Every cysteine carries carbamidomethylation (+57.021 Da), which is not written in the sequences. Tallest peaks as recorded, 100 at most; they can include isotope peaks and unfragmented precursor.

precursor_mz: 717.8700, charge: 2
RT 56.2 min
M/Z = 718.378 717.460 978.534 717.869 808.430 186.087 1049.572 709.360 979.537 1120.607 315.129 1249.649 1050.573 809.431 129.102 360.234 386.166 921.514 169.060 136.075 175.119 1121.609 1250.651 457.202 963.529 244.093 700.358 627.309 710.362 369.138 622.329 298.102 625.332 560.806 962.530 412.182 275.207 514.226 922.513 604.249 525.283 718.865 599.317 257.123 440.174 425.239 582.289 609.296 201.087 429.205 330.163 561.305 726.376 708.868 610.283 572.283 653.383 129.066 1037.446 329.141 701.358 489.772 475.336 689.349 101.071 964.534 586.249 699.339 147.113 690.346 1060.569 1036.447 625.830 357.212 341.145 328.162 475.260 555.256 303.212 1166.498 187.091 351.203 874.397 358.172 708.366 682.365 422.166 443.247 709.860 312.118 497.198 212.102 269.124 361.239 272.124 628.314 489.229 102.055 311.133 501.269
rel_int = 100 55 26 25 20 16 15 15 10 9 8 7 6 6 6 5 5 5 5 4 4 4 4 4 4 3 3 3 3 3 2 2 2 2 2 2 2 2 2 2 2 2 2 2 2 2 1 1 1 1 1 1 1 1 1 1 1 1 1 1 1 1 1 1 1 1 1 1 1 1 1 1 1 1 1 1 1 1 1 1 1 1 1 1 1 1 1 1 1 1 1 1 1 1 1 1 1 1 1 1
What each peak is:
- 175.119: y1 +R
- 303.212: y2 +K
- 360.234: y3 +G
- 475.260: y4 +D
- 622.329: y5 +F
- 709.360: y6 +S
- 808.430: y7 +V
- 921.514: y8 +I
- 978.534: y9 +G
- 489.772: y9++
- 1049.572: y10 +A
- 1120.607: y11 +A
- 560.806: y11++
- 1249.649: y12 +E
- 625.332: y12++
- 186.087: b2 +GQ
- 315.129: b3 +E
- 386.166: b4 +A
- 457.202: b5 +A
- 514.226: b6 +G
- 627.309: b7 +I
- 726.376: b8 +V
- 169.060: b2-NH3
- 298.102: b3-NH3
- 369.138: b4-NH3
- 440.174: b5-NH3
- 497.198: b6-NH3
- 609.296: b7-H2O
- 610.283: b7-NH3
- 708.366: b8-H2O
- 358.172: a4
- 429.205: a5
- 599.317: a7
- 708.868: prec-H2O++
- 717.869: prec++
- 129.066: int. AG
- 201.087: int. EA
- 272.124: int. EAA
- 357.212: int. GIVS
- 101.071: imm Q
- 102.055: imm E
- 187.091: b2 13C
- 361.239: y3 13C
- 561.305: y11++ 13C
- 625.830: y12++ 13C
- 628.314: b7 13C
- 710.362: y6 13C
- 809.431: y7 13C
- 922.513: y8 13C
- 979.537: y9 13C
- 1050.573: y10 13C
- 1121.609: y11 13C
- 1250.651: y12 13C
Candidate: GQEAAGIVSFDGKR 99%
Mods: none; Chemical formula: C61H99N19O21; Monoisotopic mass: 1433.7263 Da; Error: -0.6 ppm; Share of listed intensity explained: 52%; Residues whose order the peaks leave open: G1-Q2

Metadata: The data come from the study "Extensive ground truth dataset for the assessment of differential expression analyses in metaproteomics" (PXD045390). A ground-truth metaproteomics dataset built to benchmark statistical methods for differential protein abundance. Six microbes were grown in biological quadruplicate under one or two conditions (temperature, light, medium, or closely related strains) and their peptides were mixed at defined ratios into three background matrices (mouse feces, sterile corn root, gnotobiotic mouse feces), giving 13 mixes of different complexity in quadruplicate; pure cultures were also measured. Protein digestion was performed with trypsin. The instrument was Orbitrap Exploris 480, and the fragmentation method was HCD.